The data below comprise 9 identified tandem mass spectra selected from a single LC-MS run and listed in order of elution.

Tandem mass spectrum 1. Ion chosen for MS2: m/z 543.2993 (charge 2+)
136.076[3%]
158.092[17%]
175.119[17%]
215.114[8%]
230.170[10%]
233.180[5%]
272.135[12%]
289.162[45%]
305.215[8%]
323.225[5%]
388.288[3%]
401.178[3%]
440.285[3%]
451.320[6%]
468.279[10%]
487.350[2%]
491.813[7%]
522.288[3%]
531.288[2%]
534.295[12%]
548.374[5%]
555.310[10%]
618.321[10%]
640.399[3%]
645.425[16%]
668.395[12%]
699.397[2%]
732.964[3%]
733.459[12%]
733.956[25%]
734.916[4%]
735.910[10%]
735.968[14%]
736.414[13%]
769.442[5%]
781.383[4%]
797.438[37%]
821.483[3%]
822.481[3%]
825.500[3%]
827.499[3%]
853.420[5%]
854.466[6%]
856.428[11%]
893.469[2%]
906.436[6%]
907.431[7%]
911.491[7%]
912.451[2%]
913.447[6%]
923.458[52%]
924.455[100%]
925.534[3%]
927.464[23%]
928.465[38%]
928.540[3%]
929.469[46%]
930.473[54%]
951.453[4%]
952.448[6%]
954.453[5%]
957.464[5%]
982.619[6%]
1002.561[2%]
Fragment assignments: y1 at 175.119, y3 at 289.162, y5 at 531.288, y6 at 618.321, b1 at 468.279, b2 at 555.310, b3 at 668.395, b4 at 797.438, b5 at 854.466, y1-NH3 at 158.092, y2-NH3 at 215.114, y3-NH3 at 272.135, y4-NH3 at 401.178, b6-H2O at 893.469, a1 at 440.285, a3 at 640.399, a4 at 769.442, p-H2O++ at 534.295, Imm-Y at 136.076, whole tag at 305.215
ID: (tmtpro)-YSLEGGR
Match confidence: fairly high
PTMs: a TMTpro tag on the N-terminus
Elemental formula: C41[13C]7H77N11[15N]2O15
Calculated monoisotopic mass: 1084.5838 Da
Mass error: +0.3 ppm
Precursor neutral mass: 1084.584 Da

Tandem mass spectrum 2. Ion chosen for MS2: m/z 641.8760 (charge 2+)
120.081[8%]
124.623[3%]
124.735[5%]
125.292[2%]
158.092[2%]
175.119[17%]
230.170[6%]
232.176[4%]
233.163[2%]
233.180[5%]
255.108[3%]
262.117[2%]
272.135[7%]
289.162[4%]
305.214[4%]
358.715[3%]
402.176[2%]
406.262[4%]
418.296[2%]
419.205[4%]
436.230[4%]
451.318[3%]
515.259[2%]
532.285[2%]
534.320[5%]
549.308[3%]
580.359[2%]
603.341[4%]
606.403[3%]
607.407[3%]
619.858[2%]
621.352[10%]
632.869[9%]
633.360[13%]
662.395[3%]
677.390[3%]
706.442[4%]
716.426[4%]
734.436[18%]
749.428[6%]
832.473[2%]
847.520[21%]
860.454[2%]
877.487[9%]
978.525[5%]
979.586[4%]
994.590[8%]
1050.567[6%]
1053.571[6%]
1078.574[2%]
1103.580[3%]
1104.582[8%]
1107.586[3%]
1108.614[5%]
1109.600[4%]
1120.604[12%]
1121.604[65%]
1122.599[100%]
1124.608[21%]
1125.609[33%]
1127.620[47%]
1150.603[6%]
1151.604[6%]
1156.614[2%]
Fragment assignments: y1 at 175.119, y2 at 289.162, y3 at 436.230, y4 at 549.308, y5 at 662.395, y6 at 749.428, y7 at 877.487, b1 at 406.262, b2 at 534.320, b3 at 621.352, b4 at 734.436, b5 at 847.520, b6 at 994.590, y1-NH3 at 158.092, y2-NH3 at 272.135, y3-NH3 at 419.205, y4-NH3 at 532.285, y7-NH3 at 860.454, b3-H2O at 603.341, b4-H2O at 716.426, a4 at 706.442, p-H2O++ at 632.869, p-NH3++ at 633.360, Imm-F at 120.081, whole tag at 305.214
ID: (tmtpro)-TQSILFNR
Match confidence: high
PTMs: a TMTpro tag on the N-terminus
Elemental formula: C51[13C]7H96N14[15N]2O16
Calculated monoisotopic mass: 1281.7366 Da
Mass error: +0.7 ppm
Precursor neutral mass: 1281.737 Da

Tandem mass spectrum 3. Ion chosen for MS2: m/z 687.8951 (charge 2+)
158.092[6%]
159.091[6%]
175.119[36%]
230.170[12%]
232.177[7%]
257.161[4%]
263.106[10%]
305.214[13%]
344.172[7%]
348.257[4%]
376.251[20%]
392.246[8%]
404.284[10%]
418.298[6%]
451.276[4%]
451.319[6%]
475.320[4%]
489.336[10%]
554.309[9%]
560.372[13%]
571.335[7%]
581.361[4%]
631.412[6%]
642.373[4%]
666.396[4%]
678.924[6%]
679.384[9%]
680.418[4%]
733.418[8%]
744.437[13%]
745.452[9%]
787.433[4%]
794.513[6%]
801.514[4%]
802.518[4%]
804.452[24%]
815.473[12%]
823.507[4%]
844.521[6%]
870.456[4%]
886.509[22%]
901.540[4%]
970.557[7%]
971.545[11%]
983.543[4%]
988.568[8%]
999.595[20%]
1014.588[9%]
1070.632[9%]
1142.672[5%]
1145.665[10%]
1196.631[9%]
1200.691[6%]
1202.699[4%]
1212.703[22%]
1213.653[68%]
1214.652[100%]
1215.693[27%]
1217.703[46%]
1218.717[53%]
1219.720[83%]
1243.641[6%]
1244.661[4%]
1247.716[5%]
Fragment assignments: y1 at 175.119, y4 at 571.335, y5 at 642.373, y7 at 870.456, y8 at 983.543, b1 at 392.246, b4 at 733.418, b5 at 804.452, b7 at 1014.588, y1-NH3 at 158.092, y2-NH3 at 344.172, y4-NH3 at 554.309, b5-NH3 at 787.433, p-NH3++ at 679.384, Imm-W at 159.091, whole tag at 305.214
ID: (tmtpro)-SLNNAPLWR
Match confidence: high
PTMs: a TMTpro tag on the N-terminus
Elemental formula: C56[13C]7H100N16[15N]2O16
Calculated monoisotopic mass: 1373.7740 Da
Mass error: +1.2 ppm
Precursor neutral mass: 1373.776 Da

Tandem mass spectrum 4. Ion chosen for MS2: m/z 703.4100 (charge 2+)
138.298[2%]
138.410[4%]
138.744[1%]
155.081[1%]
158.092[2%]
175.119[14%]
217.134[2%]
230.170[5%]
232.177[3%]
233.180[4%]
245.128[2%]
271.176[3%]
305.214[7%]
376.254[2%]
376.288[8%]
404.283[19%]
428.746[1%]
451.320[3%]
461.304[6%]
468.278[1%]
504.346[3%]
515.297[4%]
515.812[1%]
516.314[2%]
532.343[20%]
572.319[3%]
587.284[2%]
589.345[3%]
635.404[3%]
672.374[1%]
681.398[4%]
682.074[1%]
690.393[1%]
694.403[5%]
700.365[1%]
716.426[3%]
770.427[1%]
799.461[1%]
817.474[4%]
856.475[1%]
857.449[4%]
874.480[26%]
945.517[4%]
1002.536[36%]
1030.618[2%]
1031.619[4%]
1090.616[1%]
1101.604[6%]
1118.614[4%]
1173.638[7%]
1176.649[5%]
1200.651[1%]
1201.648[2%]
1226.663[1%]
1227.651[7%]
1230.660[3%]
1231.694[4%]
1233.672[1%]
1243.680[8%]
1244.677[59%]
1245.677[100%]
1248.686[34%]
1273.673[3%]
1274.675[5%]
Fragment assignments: y1 at 175.119, y5 at 589.345, y6 at 690.393, y9 at 945.517, y10 at 1002.536, b1 at 404.283, b2 at 461.304, b3 at 532.343, b5 at 716.426, b6 at 817.474, b9 at 1118.614, b10 at 1231.694, y1-NH3 at 158.092, y2-NH3 at 271.176, y4-NH3 at 515.297, y5-NH3 at 572.319, y8-NH3 at 857.449, b6-H2O at 799.461, a1 at 376.288, a3 at 504.346, a9 at 1090.616, p-H2O++ at 694.403, internal PSTGPF at 587.284, whole tag at 305.214
ID: (tmtpro)-VGAPSTGPFLR
Match confidence: high
PTMs: a TMTpro tag on the N-terminus
Elemental formula: C58[13C]7H105N15[15N]2O17
Calculated monoisotopic mass: 1404.8050 Da
Mass error: +0.3 ppm
Precursor neutral mass: 1404.805 Da

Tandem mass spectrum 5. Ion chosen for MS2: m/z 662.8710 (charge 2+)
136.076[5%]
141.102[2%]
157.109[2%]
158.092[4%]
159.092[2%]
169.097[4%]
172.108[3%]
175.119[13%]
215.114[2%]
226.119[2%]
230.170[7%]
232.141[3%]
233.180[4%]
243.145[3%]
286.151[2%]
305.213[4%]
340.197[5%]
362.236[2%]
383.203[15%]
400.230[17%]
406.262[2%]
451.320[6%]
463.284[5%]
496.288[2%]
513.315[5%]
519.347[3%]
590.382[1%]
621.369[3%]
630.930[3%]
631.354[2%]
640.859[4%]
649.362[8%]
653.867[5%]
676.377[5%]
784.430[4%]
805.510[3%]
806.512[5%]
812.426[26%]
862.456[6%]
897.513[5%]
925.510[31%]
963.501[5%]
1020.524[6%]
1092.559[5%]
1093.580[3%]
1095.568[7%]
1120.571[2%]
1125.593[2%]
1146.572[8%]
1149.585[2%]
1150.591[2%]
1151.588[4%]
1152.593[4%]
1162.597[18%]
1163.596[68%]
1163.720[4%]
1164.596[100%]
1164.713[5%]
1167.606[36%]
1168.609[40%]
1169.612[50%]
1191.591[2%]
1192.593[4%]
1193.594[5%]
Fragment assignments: y1 at 175.119, y2 at 232.141, y4 at 400.230, y5 at 513.315, y6 at 676.377, y7 at 862.456, y8 at 963.501, b1 at 362.236, b2 at 463.284, b3 at 649.362, b4 at 812.426, b5 at 925.510, y1-H2O at 157.109, y1-NH3 at 158.092, y2-NH3 at 215.114, y3-NH3 at 286.151, y4-NH3 at 383.203, y5-NH3 at 496.288, b3-H2O at 631.354, a3 at 621.369, a4 at 784.430, a5 at 897.513, p-H2O++ at 653.867, internal PAG at 226.119, Imm-Y at 136.076, Imm-W at 159.092, whole tag at 305.213
ID: (tmtpro)-GTWYLPAGR
Match confidence: high
PTMs: a TMTpro tag on the N-terminus
Elemental formula: C56[13C]7H94N14[15N]2O15
Calculated monoisotopic mass: 1323.7260 Da
Mass error: +1.1 ppm
Precursor neutral mass: 1323.727 Da

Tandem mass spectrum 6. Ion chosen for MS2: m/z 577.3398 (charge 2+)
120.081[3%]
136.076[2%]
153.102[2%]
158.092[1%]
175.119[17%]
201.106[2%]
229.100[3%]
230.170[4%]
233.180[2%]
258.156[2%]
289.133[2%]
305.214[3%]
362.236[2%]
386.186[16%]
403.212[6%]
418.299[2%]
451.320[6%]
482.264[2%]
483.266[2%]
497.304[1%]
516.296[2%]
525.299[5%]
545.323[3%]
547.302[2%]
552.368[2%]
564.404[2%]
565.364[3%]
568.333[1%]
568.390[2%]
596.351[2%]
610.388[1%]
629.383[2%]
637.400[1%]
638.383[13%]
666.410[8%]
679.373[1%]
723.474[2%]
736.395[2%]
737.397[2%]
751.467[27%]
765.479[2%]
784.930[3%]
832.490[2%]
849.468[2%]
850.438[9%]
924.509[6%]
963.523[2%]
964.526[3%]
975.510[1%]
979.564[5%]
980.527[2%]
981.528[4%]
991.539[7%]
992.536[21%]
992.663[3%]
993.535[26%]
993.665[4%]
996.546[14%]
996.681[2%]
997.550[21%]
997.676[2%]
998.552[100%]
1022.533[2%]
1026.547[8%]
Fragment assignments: y1 at 175.119, y3 at 403.212, y4 at 516.296, y5 at 629.383, b1 at 362.236, b2 at 525.299, b3 at 638.383, b4 at 751.467, b6 at 979.564, y1-NH3 at 158.092, y2-NH3 at 289.133, y3-NH3 at 386.186, a2 at 497.304, a3 at 610.388, a4 at 723.474, p-H2O++ at 568.333, Imm-Y at 136.076, whole tag at 305.214
ID: (tmtpro)-GYLLPMR
Match confidence: high
PTMs: a TMTpro tag on the N-terminus
Elemental formula: C47[13C]7H89N11[15N]2O12S
Calculated monoisotopic mass: 1152.6650 Da
Mass error: +0.0 ppm
Precursor neutral mass: 1152.665 Da

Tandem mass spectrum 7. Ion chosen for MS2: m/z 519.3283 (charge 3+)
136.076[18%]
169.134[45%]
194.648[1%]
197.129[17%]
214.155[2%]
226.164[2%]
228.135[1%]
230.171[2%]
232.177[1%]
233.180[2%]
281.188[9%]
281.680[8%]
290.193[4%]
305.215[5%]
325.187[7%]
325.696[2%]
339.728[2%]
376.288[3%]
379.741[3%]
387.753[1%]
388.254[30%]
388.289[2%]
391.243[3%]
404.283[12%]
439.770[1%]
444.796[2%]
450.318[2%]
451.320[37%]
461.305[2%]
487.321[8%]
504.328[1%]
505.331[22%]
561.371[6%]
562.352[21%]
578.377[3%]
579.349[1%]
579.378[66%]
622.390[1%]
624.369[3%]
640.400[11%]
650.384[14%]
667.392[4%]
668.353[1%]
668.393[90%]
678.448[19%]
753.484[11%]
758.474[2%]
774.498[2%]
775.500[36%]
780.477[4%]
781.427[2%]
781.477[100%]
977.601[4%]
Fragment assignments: y1 at 451.320, y1++ at 226.164, y2 at 579.378, y2++ at 290.193, y3 at 678.448, y3++ at 339.728, y4 at 775.500, y4++ at 388.254, y5++ at 444.796, b1 at 404.283, b2 at 505.331, b3 at 668.393, b4 at 781.477, b6 at 977.601, y2-H2O at 561.371, y2-NH3 at 562.352, y2-NH3++ at 281.680, y4-NH3 at 758.474, y4-NH3++ at 379.741, b2-H2O at 487.321, b3-H2O at 650.384, a1 at 376.288, a3 at 640.400, a4 at 753.484, internal PV-CO at 169.134, internal PV at 197.129, internal VQ at 228.135, internal PVQ at 325.187, Imm-Y at 136.076, whole tag at 305.215
ID: (tmtpro)-VTYLPVQK(tmtpro)
Match confidence: high
PTMs: a TMTpro tag on the N-terminus and a TMTpro tag on K8
Elemental formula: C61[13C]14H124N12[15N]4O18
Calculated monoisotopic mass: 1554.9631 Da
Mass error: +0.0 ppm
Precursor neutral mass: 1554.963 Da

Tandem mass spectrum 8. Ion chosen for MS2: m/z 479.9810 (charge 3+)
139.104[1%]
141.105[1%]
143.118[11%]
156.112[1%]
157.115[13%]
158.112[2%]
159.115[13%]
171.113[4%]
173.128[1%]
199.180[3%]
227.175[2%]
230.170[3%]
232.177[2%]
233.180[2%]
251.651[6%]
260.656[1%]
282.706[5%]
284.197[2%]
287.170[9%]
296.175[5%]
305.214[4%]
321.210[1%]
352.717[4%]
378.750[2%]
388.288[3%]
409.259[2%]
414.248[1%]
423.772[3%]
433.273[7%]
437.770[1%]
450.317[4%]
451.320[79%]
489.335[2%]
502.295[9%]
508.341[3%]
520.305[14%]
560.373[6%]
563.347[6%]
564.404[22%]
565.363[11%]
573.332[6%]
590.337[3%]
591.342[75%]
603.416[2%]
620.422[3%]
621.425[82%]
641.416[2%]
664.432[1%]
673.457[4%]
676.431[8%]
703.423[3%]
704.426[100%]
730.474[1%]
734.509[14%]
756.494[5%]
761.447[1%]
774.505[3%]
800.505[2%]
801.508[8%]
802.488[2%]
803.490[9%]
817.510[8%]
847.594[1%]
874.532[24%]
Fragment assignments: y1 at 451.320, y2 at 564.404, y2++ at 282.706, y3 at 621.425, y4 at 734.509, y5 at 847.594, b1 at 433.273, b2 at 520.305, b3 at 591.342, b4 at 704.426, b5 at 817.510, b6 at 874.532, y3-H2O at 603.416, b2-H2O at 502.295, b3-H2O at 573.332, a3 at 563.347, a4 at 676.431, internal LG-CO at 143.118, internal LG at 171.113, internal LL-CO at 199.180, internal LL at 227.175, internal LLG at 284.197, whole tag at 305.214
ID: (tmtpro)-QSALLGLK(tmtpro)
Match confidence: high
PTMs: a TMTpro tag on the N-terminus and a TMTpro tag on K8
Elemental formula: C53[13C]14H118N12[15N]4O17
Calculated monoisotopic mass: 1436.9212 Da
Mass error: -0.0 ppm
Precursor neutral mass: 1436.921 Da

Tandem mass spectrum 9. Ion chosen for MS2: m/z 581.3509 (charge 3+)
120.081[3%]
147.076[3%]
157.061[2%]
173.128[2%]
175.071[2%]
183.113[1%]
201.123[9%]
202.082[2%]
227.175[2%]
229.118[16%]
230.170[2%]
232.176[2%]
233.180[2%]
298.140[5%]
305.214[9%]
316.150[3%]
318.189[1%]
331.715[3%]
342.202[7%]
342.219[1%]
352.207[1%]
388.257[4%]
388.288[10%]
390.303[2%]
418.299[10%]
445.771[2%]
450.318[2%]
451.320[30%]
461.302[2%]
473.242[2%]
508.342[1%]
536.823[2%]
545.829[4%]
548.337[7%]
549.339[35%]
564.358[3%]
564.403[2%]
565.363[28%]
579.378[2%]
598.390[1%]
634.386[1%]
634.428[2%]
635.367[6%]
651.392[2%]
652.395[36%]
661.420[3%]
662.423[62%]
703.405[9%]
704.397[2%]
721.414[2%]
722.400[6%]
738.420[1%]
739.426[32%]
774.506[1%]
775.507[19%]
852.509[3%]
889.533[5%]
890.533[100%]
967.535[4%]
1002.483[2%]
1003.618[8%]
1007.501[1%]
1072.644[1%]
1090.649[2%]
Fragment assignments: y1 at 451.320, y2 at 565.363, y3 at 652.395, y4 at 739.426, y5 at 852.509, y6 at 967.535, b1 at 418.299, b2 at 549.339, b3 at 662.423, b4 at 775.507, b5 at 890.533, b6 at 1003.618, b7 at 1090.649, y2-NH3 at 548.337, y3-H2O at 634.386, y3-NH3 at 635.367, y3-NH3++ at 318.189, y4-H2O at 721.414, y4-NH3 at 722.400, b7-H2O at 1072.644, a1 at 390.303, a3 at 634.428, internal SS-CO at 147.076, internal SS-H2O at 157.061, internal LS-CO at 173.128, internal SS at 175.071, internal LS-H2O at 183.113, internal LS at 201.123, internal SN at 202.082, internal LL at 227.175, internal LD at 229.118, internal DLS-H2O at 298.140, internal DLS at 316.150, internal LLD at 342.202, internal MLLD at 473.242, whole tag at 305.214
ID: (tmtpro)-LMLLDLSSNK(tmtpro)
Match confidence: high
PTMs: a TMTpro tag on the N-terminus and a TMTpro tag on K10
Elemental formula: C65[13C]14H138N14[15N]4O22S
Calculated monoisotopic mass: 1741.0305 Da
Mass error: +0.2 ppm
Precursor neutral mass: 1741.031 Da

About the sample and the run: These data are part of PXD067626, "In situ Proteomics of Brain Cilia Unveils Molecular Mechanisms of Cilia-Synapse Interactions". Sample source (organism): Mus musculus. Proximity biotinylation with an Arl13b-TurboID knock-in mouse was used to map the proteome of primary cilia in brain and compare it with kidney cilia. Streptavidin-enriched biotinylated proteins from TurboID and control tissues were quantified by multiplexed TMTpro proteomics after high-pH fractionation. Recorded for this sample: extract: streptavidin-enriched biotinylated proteins; fraction: fraction 10. The proteins underwent trypsin digestion. Fragmentation was carried out by HCD.